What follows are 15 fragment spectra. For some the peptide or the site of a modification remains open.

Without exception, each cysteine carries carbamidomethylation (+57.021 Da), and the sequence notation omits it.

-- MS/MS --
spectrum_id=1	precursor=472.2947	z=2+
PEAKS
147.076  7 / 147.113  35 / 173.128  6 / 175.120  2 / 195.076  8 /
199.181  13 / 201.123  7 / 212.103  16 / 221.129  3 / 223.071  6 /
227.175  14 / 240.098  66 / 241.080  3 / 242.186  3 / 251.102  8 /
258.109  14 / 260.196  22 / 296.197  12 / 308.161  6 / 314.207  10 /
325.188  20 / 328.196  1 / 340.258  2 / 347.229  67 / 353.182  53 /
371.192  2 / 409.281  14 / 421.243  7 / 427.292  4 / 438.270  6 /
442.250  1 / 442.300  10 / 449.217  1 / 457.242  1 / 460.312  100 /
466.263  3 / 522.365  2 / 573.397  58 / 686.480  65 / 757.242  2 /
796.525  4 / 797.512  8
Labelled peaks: y1 +K 147.113 | y2 +L 260.196 | y3 +S 347.229 | y4 +L 460.312 | y5 +I 573.397 | y6 +L 686.480 | b2 +EQ 258.109 | b3 +L 371.192 | y2-H2O 242.186 | y4-H2O 442.300 | y7-H2O 796.525 | y7-NH3 797.512 | b2-H2O 240.098 | b2-NH3 241.080 | b3-H2O 353.182 | b4-H2O 466.263 | int. LS-CO 173.128 | int. LI-CO 199.181 | int. LS 201.123 | int. LI 227.175 | int. ILS-H2O 296.197 | int. ILS 314.207 | int. LIL 340.258 | int. LILS 427.292
Rank 1: EQLILSLK
ID confidence: 99%
Elemental formula: C43H78N10O13
Monoisotopic mass: 942.5750 Da
Bonds covered: 6 of 7

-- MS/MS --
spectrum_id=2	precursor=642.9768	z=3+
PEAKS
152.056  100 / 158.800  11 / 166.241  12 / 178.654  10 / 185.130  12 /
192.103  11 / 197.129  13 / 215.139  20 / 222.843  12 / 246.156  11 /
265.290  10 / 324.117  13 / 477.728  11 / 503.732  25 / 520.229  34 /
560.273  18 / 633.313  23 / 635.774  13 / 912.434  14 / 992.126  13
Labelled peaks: b4 520.229 | b5 +L 633.313 | b8++ +MQN 503.732 | b9++ +I 560.273
Rank 1: [Gln->pyro-Glu]-QRHDLMQNINTVESMK
ID confidence: 90%
Elemental formula: C79H131N25O27S2
Monoisotopic mass: 1925.9088 Da
Bonds covered: 4 of 15

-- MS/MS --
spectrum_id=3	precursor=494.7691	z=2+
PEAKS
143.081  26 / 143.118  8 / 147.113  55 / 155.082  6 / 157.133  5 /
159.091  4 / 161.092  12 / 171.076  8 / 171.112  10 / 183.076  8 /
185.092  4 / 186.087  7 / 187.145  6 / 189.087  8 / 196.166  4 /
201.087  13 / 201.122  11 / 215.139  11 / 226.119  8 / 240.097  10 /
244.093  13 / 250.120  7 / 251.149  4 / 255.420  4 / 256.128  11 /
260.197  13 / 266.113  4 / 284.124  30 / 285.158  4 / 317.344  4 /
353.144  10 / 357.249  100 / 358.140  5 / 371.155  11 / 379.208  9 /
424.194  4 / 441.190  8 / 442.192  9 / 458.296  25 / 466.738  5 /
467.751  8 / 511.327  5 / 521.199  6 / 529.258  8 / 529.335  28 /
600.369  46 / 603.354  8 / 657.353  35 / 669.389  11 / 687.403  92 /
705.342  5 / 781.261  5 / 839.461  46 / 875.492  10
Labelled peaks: y1 +K 147.113 | y2 +L 260.197 | y3 +P 357.249 | y4 +T 458.296 | y5 +A 529.335 | y6 +A 600.369 | y7 +S 687.403 | b2 +[Acetyl]-AS 201.087 | y5-H2O 511.327 | y7-H2O 669.389 | b2-H2O 183.076 | b3-H2O 284.124 | b4-H2O 371.155 | b5-H2O 442.192 | int. AA 143.081 | int. ST-CO 161.092 | int. ST-H2O 171.076 | int. ST 189.087
Rank 1: [Acetyl]-ASTSAATPLK
ID confidence: 99%
Elemental formula: C42H73N11O16
Monoisotopic mass: 987.5237 Da
Bonds covered: 8 of 9

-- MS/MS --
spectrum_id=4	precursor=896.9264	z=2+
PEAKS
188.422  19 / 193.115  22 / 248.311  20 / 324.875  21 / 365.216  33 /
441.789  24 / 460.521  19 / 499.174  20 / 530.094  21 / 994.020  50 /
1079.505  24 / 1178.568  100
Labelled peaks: y3 +FAK 365.216 | y10 1079.505 | y11 +V 1178.568 | b6-NH3 499.174
Rank 1: GNDSAAVVEAASNQNFAK
ID confidence: 60%

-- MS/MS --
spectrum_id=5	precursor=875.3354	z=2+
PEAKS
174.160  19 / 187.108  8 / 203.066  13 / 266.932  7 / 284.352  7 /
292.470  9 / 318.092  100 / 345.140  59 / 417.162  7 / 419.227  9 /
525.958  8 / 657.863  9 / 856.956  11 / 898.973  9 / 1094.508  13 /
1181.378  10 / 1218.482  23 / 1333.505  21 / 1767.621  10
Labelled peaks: y10 1218.482 | y11 +D 1333.505 | b2 +SD 203.066 | b3 +D 318.092 | b4 +V 417.162
Rank 1: SDDVDSFDDESFDEK
ID confidence: 90%
Elemental formula: C72H100N16O35
Monoisotopic mass: 1748.6537 Da
Bonds covered: 4 of 14

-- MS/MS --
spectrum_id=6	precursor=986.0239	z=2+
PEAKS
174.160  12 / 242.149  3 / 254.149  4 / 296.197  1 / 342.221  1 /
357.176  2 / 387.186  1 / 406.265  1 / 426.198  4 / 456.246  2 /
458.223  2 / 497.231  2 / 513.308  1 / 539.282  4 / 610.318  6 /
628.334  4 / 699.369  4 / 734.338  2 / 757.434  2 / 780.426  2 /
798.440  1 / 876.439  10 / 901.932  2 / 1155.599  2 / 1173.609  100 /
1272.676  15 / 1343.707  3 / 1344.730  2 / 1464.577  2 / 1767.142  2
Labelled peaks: y9 876.439 | y12 +PTV 1173.609 | y13 +V 1272.676 | y14 +A 1343.707 | b5 458.223 | b7 +GL 628.334 | b8 +A 699.369 | b9 +V 798.440 | y12-H2O 1155.599 | b3-H2O 254.149 | b6-H2O 497.231 | b7-H2O 610.318 | b9-H2O 780.426 | int. GLA 242.149 | int. LADG 357.176 | int. SLAD 387.186
Rank 1: ASLADGLAVPTVGGNSLETAK
ID confidence: 90%
Elemental formula: C84H143N23O31
Monoisotopic mass: 1970.0320 Da
Bonds covered: 5 of 20

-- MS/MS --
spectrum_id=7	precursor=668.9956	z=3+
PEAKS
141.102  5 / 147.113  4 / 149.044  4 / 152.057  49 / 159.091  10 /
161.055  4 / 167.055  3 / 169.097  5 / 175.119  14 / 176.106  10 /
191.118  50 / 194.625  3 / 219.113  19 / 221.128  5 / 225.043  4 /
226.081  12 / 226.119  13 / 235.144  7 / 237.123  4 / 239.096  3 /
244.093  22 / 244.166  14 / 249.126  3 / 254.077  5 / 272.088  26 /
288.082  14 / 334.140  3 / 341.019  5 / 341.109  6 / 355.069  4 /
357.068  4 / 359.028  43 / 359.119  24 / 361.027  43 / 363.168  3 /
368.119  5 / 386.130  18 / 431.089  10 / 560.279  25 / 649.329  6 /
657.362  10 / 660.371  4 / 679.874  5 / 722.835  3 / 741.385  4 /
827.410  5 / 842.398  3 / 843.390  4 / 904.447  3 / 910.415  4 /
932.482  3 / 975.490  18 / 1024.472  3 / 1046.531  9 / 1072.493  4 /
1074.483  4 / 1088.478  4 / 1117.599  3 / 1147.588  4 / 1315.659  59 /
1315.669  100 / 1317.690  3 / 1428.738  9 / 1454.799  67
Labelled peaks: y1 +K 147.113 | y2 +P 244.166 | y7 741.385 | y8 +Y 904.447 | y9 +A 975.490 | y10 +A 1046.531 | y11 +T 1147.588 | y13 +PA 1315.669 | y14 +L 1428.738 | b2 +FA 219.113 | b3 +D 334.140 | y13-H2O++ 649.329 | y17-H2O++ 827.410 | a2 191.118 | int. DGA 244.093 | int. DDG 288.082 | int. ADDG 359.119
Rank 1: FADDGALPATAAYHTTSAPK
ID confidence: 99%
Elemental formula: C89H133N23O30
Monoisotopic mass: 2003.9589 Da
Bonds covered: 11 of 19

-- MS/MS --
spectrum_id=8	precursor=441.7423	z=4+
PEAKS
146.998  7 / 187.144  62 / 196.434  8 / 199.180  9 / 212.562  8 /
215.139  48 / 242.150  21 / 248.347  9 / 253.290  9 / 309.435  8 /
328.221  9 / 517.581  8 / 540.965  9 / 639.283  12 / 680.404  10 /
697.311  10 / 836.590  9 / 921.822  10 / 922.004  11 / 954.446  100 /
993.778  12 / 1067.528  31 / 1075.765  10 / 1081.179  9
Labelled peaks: y5 697.311 | y8 +SGI 954.446 | y9 +L 1067.528 | b2 +TL 215.139 | b3 +L 328.221 | b6-NH3 680.404 | a2 187.144 | int. LQ 242.150
Rank 1: TLLQQLLSGIEHM[Oxidation]HK
ID confidence: 90%
Elemental formula: C77H130N22O23S
Monoisotopic mass: 1762.9400 Da
Bonds covered: 5 of 14

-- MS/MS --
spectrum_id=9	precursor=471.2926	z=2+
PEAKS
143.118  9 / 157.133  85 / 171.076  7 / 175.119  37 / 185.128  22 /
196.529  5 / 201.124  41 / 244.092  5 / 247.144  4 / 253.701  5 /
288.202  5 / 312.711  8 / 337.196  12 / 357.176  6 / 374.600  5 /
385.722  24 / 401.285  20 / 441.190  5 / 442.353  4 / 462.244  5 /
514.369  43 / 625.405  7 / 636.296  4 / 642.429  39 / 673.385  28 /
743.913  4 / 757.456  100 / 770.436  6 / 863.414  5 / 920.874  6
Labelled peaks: y1 +R 175.119 | y2 +I 288.202 | y3 +L 401.285 | y4 +L 514.369 | y5 +Q 642.429 | y6 +D 757.456 | b2 +AL 185.128 | y5-NH3 625.405 | a2 157.133 | int. DQ 244.092 | int. LDQ 357.176
Rank 1: ALDQLLIR
ID confidence: 99%
Elemental formula: C42H76N12O12
Monoisotopic mass: 940.5706 Da
Bonds covered: 6 of 7

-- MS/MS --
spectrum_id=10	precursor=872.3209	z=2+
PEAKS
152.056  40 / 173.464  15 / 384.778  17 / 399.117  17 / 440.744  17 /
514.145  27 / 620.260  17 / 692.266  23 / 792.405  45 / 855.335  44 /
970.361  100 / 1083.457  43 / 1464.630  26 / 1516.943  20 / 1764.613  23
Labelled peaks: y6 692.266 | y7 +Y 855.335 | y8 +D 970.361 | y9 +L 1083.457 | b4-H2O 399.117 | b5-H2O 514.145
Rank 1: EDDGDELDYGDDEEK
ID confidence: 90%
Elemental formula: C69H98N16O37
Monoisotopic mass: 1742.6279 Da
Bonds covered: 4 of 14

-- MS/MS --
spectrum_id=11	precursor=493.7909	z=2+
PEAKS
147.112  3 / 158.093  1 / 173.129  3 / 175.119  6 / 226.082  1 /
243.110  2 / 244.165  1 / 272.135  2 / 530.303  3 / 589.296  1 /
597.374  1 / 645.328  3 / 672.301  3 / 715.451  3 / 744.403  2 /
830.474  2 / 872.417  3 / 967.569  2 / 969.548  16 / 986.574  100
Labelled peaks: y1 +R 175.119 | y6 715.451 | y7 +D 830.474 | b2 +RD 272.135 | b5 +IVL 597.374 | y1-NH3 158.093 | precursor 986.574
Rank 1: RDIVLNTR
ID confidence: 90%
Elemental formula: C41H75N15O13
Monoisotopic mass: 985.5669 Da
Bonds covered: 4 of 7

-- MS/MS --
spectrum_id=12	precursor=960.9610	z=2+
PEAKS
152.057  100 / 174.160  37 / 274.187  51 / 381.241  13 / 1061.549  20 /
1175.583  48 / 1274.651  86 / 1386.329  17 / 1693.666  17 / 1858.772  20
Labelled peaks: y2 +VR 274.187 | y9 1061.549 | y10 +N 1175.583 | y11 +V 1274.651
Rank 1: ASDTSNAVNTEEILSDVR
ID confidence: 60%

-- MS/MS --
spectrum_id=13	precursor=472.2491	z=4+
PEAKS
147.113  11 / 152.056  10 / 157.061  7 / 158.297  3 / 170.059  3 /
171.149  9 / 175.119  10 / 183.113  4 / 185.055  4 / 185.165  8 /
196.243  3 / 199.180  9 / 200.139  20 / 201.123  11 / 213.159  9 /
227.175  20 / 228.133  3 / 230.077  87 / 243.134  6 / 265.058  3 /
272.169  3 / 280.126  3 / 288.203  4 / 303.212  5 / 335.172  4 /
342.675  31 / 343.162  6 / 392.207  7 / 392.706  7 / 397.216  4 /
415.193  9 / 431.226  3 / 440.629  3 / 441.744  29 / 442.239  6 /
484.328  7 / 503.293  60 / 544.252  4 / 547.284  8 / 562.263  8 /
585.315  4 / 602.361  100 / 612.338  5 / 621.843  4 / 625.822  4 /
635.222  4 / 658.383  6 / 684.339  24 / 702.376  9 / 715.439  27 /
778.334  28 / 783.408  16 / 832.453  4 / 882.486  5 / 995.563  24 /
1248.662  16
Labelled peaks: y1 +K 147.113 | y2 +R 303.212 | y4 +ED 547.284 | y5 +H 684.339 | y5++ 342.675 | y6 +V 783.408 | y6++ 392.207 | y7 +V 882.486 | y7++ 441.744 | y8 +L 995.563 | y10++ +DL 612.338 | y11+++ +T 442.239 | b3 +ERE 415.193 | b4 +F 562.263 | b6 +TD 778.334 | b4-H2O 544.252
Rank 1: EREFTDLLVVHEDRK
ID confidence: 99%
Elemental formula: C82H132N24O27
Monoisotopic mass: 1884.9694 Da
Bonds covered: 11 of 14

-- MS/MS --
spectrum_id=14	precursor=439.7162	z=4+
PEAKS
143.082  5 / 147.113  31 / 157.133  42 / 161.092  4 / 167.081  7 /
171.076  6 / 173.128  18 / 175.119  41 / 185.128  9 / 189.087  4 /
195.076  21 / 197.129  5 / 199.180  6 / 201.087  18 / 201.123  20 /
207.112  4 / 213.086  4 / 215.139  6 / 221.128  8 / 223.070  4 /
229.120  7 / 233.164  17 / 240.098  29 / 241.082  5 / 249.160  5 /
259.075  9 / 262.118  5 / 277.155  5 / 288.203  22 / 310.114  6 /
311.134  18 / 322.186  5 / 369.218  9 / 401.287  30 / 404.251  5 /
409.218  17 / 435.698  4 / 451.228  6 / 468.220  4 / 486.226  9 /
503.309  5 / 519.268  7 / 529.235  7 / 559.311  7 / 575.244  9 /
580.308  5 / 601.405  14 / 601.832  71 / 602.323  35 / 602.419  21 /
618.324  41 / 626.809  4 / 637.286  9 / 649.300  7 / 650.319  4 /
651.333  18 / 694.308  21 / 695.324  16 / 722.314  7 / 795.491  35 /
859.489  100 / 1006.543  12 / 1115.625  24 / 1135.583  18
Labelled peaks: y1 +R 175.119 | y2 +F 322.186 | y3 +S 409.218 | y8 1006.543 | y9 +E 1135.583 | b3 +DGH 310.114 | b6++ +PVD 311.134
Rank 1: DGHPVDEDRVQVSFR
ID confidence: 90%
Elemental formula: C74H114N24O26
Monoisotopic mass: 1754.8336 Da
Bonds covered: 6 of 14

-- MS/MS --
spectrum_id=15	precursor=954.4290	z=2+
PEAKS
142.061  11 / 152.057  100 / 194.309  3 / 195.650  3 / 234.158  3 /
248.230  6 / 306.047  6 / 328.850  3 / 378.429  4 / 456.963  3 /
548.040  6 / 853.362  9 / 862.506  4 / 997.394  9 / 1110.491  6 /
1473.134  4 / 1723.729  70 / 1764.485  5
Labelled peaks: y8 997.394 | y9 +L 1110.491 | y15 1723.729 | y15-H2O++ 853.362
Rank 1: LAPGDTENLEEDENYAK
ID confidence: 60%

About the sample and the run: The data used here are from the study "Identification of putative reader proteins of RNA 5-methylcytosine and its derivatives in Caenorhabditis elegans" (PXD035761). Biological source: Caenorhabditis elegans. Proteolytic enzyme: trypsin. Acquisition instrument: Q Exactive. Fragment peaks have been charge-reduced to 1+ wherever their charge could be determined.